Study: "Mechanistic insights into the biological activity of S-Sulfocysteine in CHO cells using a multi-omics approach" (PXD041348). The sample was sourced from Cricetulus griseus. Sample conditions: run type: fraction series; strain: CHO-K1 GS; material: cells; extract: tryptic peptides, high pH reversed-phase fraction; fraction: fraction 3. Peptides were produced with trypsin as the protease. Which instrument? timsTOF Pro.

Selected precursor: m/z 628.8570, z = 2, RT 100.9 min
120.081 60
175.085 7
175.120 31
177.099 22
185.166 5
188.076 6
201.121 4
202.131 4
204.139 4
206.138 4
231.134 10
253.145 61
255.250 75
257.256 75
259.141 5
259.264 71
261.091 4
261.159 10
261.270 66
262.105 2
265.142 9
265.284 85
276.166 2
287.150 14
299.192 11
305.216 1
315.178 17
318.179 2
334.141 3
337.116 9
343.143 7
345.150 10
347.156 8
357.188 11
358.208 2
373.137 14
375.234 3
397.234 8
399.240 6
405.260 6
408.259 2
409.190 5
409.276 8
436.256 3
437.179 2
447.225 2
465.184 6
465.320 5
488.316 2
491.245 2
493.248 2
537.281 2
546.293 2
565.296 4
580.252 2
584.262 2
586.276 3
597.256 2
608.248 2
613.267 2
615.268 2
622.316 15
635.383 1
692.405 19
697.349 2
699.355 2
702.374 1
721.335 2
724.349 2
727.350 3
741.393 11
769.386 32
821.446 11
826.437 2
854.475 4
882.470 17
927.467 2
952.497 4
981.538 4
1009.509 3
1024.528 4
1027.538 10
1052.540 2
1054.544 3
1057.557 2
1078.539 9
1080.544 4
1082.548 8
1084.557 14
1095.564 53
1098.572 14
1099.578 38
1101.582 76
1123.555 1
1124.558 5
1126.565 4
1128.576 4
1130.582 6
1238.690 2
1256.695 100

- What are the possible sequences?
  [TMTpro]-MEGFIVTR - 99%

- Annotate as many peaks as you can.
  120.081 = immonium F, 175.120 = y1, 259.141 = y2-NH3, 276.166 = y2, 305.216 = whole tag, 358.208 = y3-NH3, 375.234 = y3, 408.259 = a1, 436.256 = b1, 488.316 = y4, 565.296 = b2, 622.316 = b3, 635.383 = y5, 692.405 = y6, 741.393 = a4, 769.386 = b4, 821.446 = y7, 854.475 = a5, 882.470 = b5, 981.538 = b6, 1256.695 = prec

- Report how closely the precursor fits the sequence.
  By calculation the m/z is 628.8532, which means an error of +6.0 ppm.

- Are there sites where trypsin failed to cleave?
  It has none.

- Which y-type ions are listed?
  y1, y2, y3, y4, y5, y6 and y7.